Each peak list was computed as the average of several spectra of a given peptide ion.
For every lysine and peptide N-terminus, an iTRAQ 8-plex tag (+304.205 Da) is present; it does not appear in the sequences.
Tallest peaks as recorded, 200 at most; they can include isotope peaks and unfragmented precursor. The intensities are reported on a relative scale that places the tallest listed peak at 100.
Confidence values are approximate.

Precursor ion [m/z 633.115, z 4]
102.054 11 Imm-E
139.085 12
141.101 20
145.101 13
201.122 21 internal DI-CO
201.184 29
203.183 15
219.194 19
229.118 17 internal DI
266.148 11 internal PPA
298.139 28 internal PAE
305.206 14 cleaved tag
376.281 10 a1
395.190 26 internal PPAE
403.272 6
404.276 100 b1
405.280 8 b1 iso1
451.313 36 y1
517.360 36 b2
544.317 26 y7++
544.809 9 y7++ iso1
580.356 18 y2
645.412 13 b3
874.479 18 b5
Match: VLQNDIDLLNPPAELEK
ID confidence: 90%
Modified residues: only the fixed ones
Theoretical neutral mass: 2528.4311 Da
Intensity explained: 78%
Bond coverage: 7 of 16
Order not fixed by the main ion series: N4-D5, I6-N10, P11-L15

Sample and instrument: The sample material stems from Arabidopsis thaliana. Fragmentation type: HCD.